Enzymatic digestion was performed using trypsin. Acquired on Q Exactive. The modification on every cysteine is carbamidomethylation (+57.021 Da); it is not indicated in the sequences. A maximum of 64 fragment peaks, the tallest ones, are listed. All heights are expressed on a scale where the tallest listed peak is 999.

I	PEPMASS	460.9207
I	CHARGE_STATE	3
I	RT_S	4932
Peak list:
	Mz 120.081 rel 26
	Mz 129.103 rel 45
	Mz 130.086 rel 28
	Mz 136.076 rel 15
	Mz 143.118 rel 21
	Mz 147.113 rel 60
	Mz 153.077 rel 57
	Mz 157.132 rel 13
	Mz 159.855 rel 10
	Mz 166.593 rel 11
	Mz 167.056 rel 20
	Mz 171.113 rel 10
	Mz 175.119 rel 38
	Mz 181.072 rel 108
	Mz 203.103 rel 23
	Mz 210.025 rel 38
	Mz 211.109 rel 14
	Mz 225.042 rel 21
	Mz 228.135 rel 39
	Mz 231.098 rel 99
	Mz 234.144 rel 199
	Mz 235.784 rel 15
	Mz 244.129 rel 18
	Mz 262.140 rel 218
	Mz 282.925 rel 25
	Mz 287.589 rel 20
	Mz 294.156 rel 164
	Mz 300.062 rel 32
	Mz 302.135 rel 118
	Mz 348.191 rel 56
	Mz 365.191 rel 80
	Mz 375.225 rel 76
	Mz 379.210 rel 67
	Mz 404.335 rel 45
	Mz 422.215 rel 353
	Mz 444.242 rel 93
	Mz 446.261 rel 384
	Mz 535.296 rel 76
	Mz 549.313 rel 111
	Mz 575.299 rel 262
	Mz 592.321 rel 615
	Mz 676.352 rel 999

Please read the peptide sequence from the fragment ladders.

Precursor m/z 460.9207, charge 3+, neutral mass 1379.740 Da.

For the y series, read from the C-terminus and start from water plus a proton (19.018):
y1 147.113: +128.095 = K
y2 262.140: +115.027 = D
y3 375.225: +113.085 = L/I
y4 446.261: +71.036 = A
y5 575.299: +129.038 = E
y6 676.352: +101.053 = T
MH+ minus the last y ion: 704.40 = a gap (residues unknown)

b-ion ladder, read starting at the N-terminus, from a single proton (1.007):
b1 181.072: +180.065 = H with the terminal +43.01
b2 294.156: +113.084 = L/I
b3 365.191: +71.035 = A
b4 422.215: +57.024 = G
b5 535.296: +113.081 = L/I
b6 592.321: +57.025 = G

Across the two ladders, b 592.321 to the complement of y 676.352: 113.08 = L/I

The match is [Carbamyl]-HLAGLGLTEAIDK (calculated mass 1379.741 Da). The ladders do not distinguish L from I.

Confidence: probable, 90%
Marked peaks: 129.103 is y1-H2O, 130.086 is y1-NH3, 143.118 is int(GL-CO), 147.113 is y1, 153.077 is a1, 171.113 is int(GL), 181.072 is b1, 203.103 is int(TE-CO), 228.135 is int(GLG), 231.098 is int(TE), 244.129 is y2-H2O, 262.140 is y2, 294.156 is b2, 302.135 is int(TEA), 365.191 is b3, 375.225 is y3, 422.215 is b4, 446.261 is y4, 535.296 is b5, 575.299 is y5, 592.321 is b6, 676.352 is y6